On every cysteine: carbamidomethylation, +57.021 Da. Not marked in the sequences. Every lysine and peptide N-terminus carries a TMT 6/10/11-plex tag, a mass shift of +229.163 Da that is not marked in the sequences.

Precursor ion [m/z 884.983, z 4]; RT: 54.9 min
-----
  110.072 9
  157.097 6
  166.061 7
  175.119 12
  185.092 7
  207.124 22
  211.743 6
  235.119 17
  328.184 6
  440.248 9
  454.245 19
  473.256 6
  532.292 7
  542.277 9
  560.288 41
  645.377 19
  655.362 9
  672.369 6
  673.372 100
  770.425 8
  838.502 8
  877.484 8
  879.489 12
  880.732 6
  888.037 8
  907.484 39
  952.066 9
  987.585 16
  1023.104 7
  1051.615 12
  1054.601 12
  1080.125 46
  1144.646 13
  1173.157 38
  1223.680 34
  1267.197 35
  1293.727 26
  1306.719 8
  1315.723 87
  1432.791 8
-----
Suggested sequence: DQSIPHPSTGEGGAAQVLIRPAAPGTGVIAGGAVR (confidence 99%)
Modified residues: only the fixed ones; Molecular formula: C150[13C]4H255N46[15N]O48; Bonds covered: 19 of 34; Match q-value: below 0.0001; Precursor neutral mass: 3535.903 Da
Fragment assignments: y1 at 175.12, y12 at 1054.60, y15 at 1293.73, y18++ at 838.50, y19++ at 888.04, y20++ at 952.07, y21++ at 987.59, y22++ at 1023.10, y23++ at 1051.62, y24++ at 1080.13, y25++ at 1144.65, y26++ at 1173.16, y27++ at 1223.68, y28++ at 1267.20, y29++ at 1315.72, y29+++ at 877.48, y31++ at 1432.79, b2 at 473.26, b3 at 560.29, b4 at 673.37, b5 at 770.43, b6 at 907.48, b6++ at 454.25, y29-H2O++ at 1306.72, b3-H2O at 542.28, b4-H2O at 655.36, a3 at 532.29, a4 at 645.38, a6 at 879.49, parent-NH3++++ at 880.73, int GV at 157.10, int PS at 185.09, int PH-CO at 207.12, int PH at 235.12, immonium H at 110.07

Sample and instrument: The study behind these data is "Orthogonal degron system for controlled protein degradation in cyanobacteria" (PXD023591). organism=Synechococcus elongatus PCC 7942 = FACHB-805. Experimental condition: strain: PCC 7942; method: TMT labelling, nanoLC-MS/MS Q Exactive HF-X, HCD DDA; mixed conditions: uninduced, 2 h induced, 4 h induced degron system (3 replicates each). The protease used was trypsin.